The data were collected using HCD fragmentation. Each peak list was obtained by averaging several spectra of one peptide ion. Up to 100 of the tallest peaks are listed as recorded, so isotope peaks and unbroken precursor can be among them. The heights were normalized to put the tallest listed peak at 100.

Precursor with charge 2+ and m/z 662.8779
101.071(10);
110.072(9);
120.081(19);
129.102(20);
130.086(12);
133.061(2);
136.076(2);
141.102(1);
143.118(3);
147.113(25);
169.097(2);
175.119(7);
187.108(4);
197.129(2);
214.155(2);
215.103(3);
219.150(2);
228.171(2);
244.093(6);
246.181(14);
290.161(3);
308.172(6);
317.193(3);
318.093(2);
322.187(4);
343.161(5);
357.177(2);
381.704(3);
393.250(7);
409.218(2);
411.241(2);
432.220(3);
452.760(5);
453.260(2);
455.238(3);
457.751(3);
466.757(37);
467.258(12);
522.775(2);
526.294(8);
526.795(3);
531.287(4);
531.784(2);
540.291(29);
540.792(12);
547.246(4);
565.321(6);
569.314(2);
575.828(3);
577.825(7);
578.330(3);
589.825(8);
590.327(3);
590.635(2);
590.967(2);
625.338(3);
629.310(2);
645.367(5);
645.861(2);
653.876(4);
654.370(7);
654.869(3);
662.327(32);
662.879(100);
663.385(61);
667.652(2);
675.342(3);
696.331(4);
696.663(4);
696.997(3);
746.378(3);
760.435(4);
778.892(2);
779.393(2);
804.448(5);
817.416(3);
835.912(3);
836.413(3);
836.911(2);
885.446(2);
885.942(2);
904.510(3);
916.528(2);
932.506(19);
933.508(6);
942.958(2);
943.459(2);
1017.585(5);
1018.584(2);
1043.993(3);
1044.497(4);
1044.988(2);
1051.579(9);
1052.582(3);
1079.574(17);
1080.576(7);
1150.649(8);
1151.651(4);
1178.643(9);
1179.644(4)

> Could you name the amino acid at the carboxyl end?
Lysine (K)

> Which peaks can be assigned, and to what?
662.879,precursor++
663.385,precursor++ 13C
466.757,b9++
540.291,b10++
147.113,y1+
129.102,y1-H2O+
120.081,F immonium
932.506,b9+
1079.574,b10+
246.181,y2+
130.086,y1-NH3+
540.792,b10++ 13C
467.258,b9++ 13C
101.071,Q immonium
1178.643,b11+
110.072,H immonium
1051.579,a10+
1150.649,a11+
589.825,b11++
577.825,y10++
654.370,precursor-NH3++
393.250,y3+
1080.576,b10+ 13C
308.172,b3+
933.508,b9+ 13C
565.321,b5+
804.448,b8+
1017.585,y9+
760.435,y7+
1179.644,b11+ 13C
653.876,precursor-H2O++
1151.651,a11+ 13C
531.287,b10-H2O++
1052.582,a10+ 13C
590.327,b11++ 13C
143.118,a2+
904.510,a9+
457.751,b9-H2O++
290.161,b3-H2O+
578.330,y10++ 13C
654.869,precursor-NH3++ 13C
531.784,b10-H2O++ 13C
569.314,y10-NH3++
409.218,b4+
169.097,internal PA
228.171,y2-H2O+
916.528,y8+
1018.584,y9+ 13C
141.102,internal PA-CO

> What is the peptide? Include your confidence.
- GLHTRPAAQFVK (confidence 99%)

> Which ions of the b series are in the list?
b3, b4, b5, b8, b9, b10 and b11.

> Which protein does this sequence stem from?
Phosphocarrier protein HPr (ptsH, P0AA04), residues 13 to 24.